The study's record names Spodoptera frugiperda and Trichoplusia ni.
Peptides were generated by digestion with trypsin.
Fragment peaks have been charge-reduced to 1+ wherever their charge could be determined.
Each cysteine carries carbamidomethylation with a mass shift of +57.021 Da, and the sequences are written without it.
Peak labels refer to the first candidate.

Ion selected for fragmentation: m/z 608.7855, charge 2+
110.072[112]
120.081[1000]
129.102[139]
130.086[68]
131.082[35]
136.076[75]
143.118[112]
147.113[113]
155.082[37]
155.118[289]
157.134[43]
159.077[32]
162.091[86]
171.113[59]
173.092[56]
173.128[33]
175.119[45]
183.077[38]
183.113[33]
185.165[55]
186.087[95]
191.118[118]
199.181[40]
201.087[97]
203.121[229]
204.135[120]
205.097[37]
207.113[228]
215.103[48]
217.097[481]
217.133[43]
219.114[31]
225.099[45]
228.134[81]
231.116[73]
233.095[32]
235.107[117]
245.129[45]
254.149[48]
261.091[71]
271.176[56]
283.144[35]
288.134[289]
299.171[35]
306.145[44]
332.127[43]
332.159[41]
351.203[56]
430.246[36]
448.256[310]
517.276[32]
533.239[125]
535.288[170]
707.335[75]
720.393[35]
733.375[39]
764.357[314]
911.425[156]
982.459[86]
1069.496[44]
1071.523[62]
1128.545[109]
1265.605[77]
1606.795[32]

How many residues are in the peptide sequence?
Peptide length = 12 residues.

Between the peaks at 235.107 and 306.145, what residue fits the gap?
The interval measures 71.038 and matches alanine (A), residue mass 71.037.

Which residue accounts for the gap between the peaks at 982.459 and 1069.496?
Taking the difference yields 87.037, in agreement with serine (S), residue mass 87.032.

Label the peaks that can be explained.
147.113 (y1 +K) | 204.135 (y2 +G) | 351.203 (y3 +F) | 448.256 (y4 +P) | 535.288 (y5 +S) | 707.335 (y7 +GD) | 764.357 (y8 +G) | 911.425 (y9 +F) | 982.459 (y10 +A) | 1069.496 (y11 +S) | 235.107 (b2 +FS) | 306.145 (b3 +A) | 129.102 (y1-H2O) | 130.086 (y1-NH3) | 430.246 (y4-H2O) | 517.276 (y5-H2O) | 217.097 (b2-H2O) | 288.134 (b3-H2O) | 207.113 (a2) | 131.082 (internal SA-CO) | 159.077 (internal SA) | 191.118 (internal AF-CO) | 205.097 (internal FG) | 217.133 (internal PF-CO) | 219.114 (internal AF) | 245.129 (internal PF) | 332.159 (internal SPF) | 120.081 (imm(F))

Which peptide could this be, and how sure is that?
FSAFGGDSPFGK
Confidence: 99%
Could also be: none close